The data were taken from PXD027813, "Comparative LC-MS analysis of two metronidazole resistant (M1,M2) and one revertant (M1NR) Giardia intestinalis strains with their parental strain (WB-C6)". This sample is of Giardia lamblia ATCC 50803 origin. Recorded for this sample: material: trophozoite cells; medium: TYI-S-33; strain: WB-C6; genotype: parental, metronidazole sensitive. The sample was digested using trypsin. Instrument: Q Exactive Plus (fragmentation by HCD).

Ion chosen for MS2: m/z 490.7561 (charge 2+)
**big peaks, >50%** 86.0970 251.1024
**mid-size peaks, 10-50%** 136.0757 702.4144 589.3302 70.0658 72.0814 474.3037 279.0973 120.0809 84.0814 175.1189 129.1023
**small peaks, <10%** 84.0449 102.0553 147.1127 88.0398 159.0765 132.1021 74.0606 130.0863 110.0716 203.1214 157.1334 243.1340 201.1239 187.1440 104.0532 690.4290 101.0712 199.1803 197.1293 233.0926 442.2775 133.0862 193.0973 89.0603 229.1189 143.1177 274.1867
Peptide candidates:
#1 DYLDSIVR [99%]
Mods: none
Precursor error: +0.2 ppm
Intensity explained: 65%
Protein's organism: Giardia intestinalis
Measured neutral mass: 979.498 Da
Residues the ladder does not order: D1-Y2, S5-I6
Fragment matches:
ion	m/z
y1	175.12
y2	274.19
y4	474.30
y5	589.33
y6	702.41
b2	279.10
a1	88.04
a2	251.10
SI internal	201.12
LD internal	229.12
imm V	72.08
imm L/I	86.10
imm Y	136.08